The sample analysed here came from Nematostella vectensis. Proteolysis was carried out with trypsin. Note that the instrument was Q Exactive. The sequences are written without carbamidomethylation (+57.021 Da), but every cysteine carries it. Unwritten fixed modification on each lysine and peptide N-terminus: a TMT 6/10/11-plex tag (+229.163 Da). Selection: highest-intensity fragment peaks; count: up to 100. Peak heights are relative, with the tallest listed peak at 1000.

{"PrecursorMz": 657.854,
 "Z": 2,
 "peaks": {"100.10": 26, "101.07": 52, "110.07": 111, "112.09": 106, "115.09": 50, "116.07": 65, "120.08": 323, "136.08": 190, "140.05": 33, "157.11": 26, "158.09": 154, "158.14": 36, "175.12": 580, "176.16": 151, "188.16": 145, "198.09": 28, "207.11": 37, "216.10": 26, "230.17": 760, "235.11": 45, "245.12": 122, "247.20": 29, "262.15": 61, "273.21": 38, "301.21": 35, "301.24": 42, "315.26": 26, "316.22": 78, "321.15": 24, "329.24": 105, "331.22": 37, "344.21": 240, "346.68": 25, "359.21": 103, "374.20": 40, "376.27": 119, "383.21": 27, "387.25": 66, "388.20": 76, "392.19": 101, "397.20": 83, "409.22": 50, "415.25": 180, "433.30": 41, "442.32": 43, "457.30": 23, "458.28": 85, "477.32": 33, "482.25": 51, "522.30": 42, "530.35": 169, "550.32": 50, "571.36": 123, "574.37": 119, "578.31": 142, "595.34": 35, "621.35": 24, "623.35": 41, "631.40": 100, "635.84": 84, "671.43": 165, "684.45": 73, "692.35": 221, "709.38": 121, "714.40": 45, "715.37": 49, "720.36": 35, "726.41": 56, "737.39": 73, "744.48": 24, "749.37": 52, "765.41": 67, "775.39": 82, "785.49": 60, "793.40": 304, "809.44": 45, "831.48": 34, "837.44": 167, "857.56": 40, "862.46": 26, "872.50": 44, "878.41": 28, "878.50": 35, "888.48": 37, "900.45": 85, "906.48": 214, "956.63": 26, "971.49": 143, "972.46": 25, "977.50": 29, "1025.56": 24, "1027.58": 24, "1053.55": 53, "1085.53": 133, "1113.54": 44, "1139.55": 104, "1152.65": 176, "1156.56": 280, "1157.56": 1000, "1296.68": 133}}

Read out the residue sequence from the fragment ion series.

The precursor at m/z 657.854, charge 2+, has a neutral mass of 1313.693 Da.

Stepping through the y ions from the C-terminus, beginning from water plus a proton (19.018):
y1 175.12: +156.10 = R
y2 262.15: +87.03 = S
y3 409.22: +147.07 = F
y4 522.30: +113.08 = L/I
y5 623.35: +101.05 = T
y6 737.39: +114.04 = N
y7 900.45: +163.06 = Y
y8 971.49: +71.04 = A
Gap from the last y ion to MH+: 343.21 = N with the terminal +229.16

b ions read from the N-terminal end; the starting point is a proton (1.007):
b1 344.21: +343.20 = N with the terminal +229.16
b2 415.25: +71.04 = A
b3 578.31: +163.06 = Y
b4 692.35: +114.04 = N
b5 793.40: +101.05 = T
b6 906.48: +113.08 = L/I
b7 1053.55: +147.07 = F
Last b ion to whole peptide (MH+, less water): 243.14 = maybe R + S; order not shown

The peptide NAYNTLFSR is the match, with a theoretical mass of 1313.693 Da. The ladders do not distinguish L from I.

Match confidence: 99%
Peak identities: 230.17 cleaved tag | 175.12 y1 | 120.08 F immonium | 793.40 b5 | 344.21 b1 | 692.35 b4 | 906.48 b6 | 136.08 Y immonium | 415.25 b2 | 158.09 y1-NH3 | 971.49 y8 | 578.31 b3 | 245.12 y2-NH3 | 112.09 R-NH3 immonium | 392.19 y3-NH3 | 900.45 y7 | 775.39 b5-H2O | 316.22 a1 | 737.39 y6 | 765.41 a5 | 387.25 a2 | 262.15 y2 | 1053.55 b7 | 550.32 a3 | 409.22 y3 | 522.30 y4 | 623.35 y5 | 888.48 b6-H2O | 720.36 y6-NH3 | 157.11 y1-H2O | 1025.56 a7